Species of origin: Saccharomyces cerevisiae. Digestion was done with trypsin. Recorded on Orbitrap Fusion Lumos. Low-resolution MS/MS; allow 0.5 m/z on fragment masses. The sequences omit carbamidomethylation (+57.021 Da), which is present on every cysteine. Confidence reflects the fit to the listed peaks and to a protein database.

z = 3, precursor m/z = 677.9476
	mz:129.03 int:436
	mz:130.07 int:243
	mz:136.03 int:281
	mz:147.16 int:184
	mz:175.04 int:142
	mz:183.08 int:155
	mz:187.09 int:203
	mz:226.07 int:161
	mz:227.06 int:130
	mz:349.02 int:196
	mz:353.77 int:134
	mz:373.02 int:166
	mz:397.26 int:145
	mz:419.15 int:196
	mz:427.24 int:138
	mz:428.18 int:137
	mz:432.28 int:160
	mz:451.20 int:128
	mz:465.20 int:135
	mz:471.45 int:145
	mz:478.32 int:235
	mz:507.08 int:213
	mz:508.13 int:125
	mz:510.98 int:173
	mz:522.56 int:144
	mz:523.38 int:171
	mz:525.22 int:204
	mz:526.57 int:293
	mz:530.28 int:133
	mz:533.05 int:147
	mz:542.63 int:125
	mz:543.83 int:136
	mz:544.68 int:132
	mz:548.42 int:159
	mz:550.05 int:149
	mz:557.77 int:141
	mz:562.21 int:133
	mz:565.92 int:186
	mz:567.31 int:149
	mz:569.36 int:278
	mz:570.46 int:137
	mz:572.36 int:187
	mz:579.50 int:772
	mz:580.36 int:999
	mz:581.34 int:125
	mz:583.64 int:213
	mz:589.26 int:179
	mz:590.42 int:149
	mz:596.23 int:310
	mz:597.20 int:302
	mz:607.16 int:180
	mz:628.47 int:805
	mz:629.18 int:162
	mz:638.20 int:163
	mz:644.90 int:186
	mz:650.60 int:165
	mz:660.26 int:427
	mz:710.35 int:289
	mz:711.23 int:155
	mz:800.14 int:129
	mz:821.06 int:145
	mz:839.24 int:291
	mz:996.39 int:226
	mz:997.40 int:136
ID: KEDINDS[Phospho]PDVEMTESDK, probability 99%
Modifications: phosphorylation on S7
Chemical formula: C78H127N20O39PS
Error: +9.0 ppm
Intensity explained: 21%
Organism: Saccharomyces cerevisiae
Residues whose order the peaks leave open: K1-D3, I4-V10, S15-D16
Fragment matches: y1+ (147.16), y3+ (349.02), y4+ (478.32), y5+ (579.50), y6+ (710.35), y7+ (839.24), b3+ (373.02), b3++ (187.09), y1-H2O+ (129.03), y6+ isotope (711.23)